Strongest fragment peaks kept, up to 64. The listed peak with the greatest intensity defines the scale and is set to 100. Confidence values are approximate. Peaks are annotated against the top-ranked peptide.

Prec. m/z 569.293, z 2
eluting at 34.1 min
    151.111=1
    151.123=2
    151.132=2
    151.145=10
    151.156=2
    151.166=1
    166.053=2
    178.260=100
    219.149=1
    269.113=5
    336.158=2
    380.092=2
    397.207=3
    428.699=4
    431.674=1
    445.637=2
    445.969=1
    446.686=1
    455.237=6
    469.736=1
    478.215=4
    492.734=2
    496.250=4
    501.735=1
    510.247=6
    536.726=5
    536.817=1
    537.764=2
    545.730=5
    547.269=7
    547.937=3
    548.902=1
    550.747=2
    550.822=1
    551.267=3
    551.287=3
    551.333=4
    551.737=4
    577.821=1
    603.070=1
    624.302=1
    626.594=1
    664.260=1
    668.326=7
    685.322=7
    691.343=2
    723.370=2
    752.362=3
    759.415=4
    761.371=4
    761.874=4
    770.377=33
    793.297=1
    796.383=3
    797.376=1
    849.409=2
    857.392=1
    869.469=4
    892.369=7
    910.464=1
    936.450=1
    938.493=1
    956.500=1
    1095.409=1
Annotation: {"668.326": "y6", "455.237": "y8++", "269.113": "y2", "869.469": "b8", "796.383": "y7", "397.207": "y3", "723.370": "b7-H2O", "938.493": "b9-H2O", "624.302": "b6-H2O", "956.500": "b9"}
Ranked matches: {"EVIQGDVKSY": "90%"}
Cleavages seen: 6 of 9 | From protein: Xin actin-binding repeat-containing protein 2 (XIRP2, A4UGR9) | Organism: Homo sapiens | Measured neutral mass: 1136.571 Da

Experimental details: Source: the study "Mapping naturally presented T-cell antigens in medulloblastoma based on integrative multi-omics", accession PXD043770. Species sampled: Homo sapiens. Conditions of this sample: material: brain tumor tissue; clinical group: medulloblastoma; extract: HLA class I immunoprecipitation (W6/32). Note that the peptides were measured with no protease digestion. Fragmentation: CID; instrument: Orbitrap Fusion Lumos.